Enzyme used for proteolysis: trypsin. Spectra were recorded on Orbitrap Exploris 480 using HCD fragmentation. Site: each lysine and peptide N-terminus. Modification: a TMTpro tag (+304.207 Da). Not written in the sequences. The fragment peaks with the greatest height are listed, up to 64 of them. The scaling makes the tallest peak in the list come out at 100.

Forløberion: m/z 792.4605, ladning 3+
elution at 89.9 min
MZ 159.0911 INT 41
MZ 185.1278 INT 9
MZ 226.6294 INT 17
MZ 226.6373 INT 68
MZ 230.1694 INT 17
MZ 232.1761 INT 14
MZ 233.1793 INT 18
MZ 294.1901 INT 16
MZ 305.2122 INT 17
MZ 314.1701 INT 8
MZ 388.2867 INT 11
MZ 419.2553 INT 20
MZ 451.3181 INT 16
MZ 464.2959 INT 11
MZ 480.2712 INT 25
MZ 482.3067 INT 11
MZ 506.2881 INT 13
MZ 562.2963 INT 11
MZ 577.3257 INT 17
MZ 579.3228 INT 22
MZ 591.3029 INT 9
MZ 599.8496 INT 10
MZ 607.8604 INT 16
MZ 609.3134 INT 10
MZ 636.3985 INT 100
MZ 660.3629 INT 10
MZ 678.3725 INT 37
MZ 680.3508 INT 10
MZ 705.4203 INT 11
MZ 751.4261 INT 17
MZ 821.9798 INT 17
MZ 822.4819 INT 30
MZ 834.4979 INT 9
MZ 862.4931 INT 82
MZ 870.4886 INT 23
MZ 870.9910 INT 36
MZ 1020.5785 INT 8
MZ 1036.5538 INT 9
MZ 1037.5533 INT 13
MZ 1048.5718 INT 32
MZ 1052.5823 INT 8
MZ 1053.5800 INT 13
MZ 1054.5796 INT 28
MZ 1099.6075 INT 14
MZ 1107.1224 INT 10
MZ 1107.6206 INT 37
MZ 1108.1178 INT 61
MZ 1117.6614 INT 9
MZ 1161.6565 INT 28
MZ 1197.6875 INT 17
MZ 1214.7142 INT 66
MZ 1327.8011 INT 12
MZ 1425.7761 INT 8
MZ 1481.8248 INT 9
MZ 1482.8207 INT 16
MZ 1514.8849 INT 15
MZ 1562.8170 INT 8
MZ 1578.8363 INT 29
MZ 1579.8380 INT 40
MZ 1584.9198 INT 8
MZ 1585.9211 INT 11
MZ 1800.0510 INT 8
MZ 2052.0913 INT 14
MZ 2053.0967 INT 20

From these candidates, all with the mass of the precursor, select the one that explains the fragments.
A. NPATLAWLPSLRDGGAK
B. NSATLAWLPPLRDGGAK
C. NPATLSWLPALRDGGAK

NSATLAWLPPLRDGGAK (B). The number of matched b and y ions is 5 for A, 16 for B and 5 for C.

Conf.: secure, 99%
Peaks accounted for: 451.3181 (y1); 636.3985 (y4); 751.4261 (y5); 1117.6614 (y8); 1214.7142 (y9); 607.8604 (y9^2+); 1327.8011 (y10); 1584.9198 (y12); 419.2553 (b1); 506.2881 (b2); 577.3257 (b3); 678.3725 (b4); 862.4931 (b6); 1048.5718 (b7); 1161.6565 (b8); 870.4886 (b13^2+); 1197.6875 (y9-NH3); 660.3629 (b4-H2O); 834.4979 (a6); 1020.5785 (a7); 185.1278 (int. LA); 464.2959 (int. PPLR); 579.3228 (int. PPLRD); 159.0911 (W immonium); 305.2122 (intact tag); 870.9910 (b13^2+ iso1); 1585.9211 (y12 iso1)